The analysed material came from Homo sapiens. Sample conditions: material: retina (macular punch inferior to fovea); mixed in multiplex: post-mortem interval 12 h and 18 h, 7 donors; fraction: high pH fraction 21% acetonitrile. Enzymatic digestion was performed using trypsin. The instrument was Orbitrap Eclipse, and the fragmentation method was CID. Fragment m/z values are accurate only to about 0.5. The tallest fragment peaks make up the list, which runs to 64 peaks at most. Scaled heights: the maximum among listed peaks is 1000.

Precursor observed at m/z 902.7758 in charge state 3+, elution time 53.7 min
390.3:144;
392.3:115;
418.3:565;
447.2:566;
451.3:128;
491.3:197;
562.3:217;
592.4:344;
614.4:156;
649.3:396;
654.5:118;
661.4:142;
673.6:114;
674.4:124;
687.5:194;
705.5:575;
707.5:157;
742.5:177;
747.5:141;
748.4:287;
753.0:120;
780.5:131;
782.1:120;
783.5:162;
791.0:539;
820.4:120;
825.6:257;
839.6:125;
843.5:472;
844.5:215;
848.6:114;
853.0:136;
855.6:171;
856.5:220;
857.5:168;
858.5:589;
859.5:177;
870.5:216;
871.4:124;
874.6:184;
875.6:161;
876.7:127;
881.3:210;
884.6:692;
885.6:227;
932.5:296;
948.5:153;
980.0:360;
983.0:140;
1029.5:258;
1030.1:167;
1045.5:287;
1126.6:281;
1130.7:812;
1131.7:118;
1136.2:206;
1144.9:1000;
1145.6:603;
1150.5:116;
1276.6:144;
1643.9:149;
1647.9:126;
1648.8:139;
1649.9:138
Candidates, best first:
1) [TMTpro]-IPQVTPADSGEYVC[Carbamidomethyl]HVSN[Deamidated]GAGSR - high
PTMs: a TMTpro tag on the N-terminus, carbamidomethylation on C14 and deamidation on N18
Calculated mass: 2705.3040 Da
Matched intensity: 51%
Cleavages seen: 13 of 22
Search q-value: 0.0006
Protein: Basement membrane-specific heparan sulfate proteoglycan core protein (HSPG2, P98160)
Location: 2587-2609
Organism: Homo sapiens
Measured neutral mass: 2705.306 Da
Order taken from the database: P2-V4, P6-A7, G10-E11, Y12-V13, C14-H15, A20-R23
Annotation:
| m/z | ion |
|---|---|
| 390.3 | y4 |
| 447.2 | y5 |
| 562.3 | y6 |
| 649.3 | y7 |
| 748.4 | y8 |
| 1045.5 | y10 |
| 654.5 | y12^2 |
| 747.5 | y14^2 |
| 791.0 | y15^2 |
| 848.6 | y16^2 |
| 932.5 | y18^2 |
| 983.0 | y19^2 |
| 1144.9 | y22^2 |
| 418.3 | b1 |
| 742.5 | b4 |
| 843.5 | b5 |
| 1126.6 | b8 |
| 980.0 | b15^2 |
| 1029.5 | b16^2 |
| 1130.7 | b18^2 |
| 839.6 | y16-H2O^2 |
| 1136.2 | y22-H2O^2 |
| 825.6 | b5-H2O |
| 1643.9 | b13-H2O |
| 1150.5 | b19-NH3^2 or b19-H2O^2 |
| 844.5 | b5+i |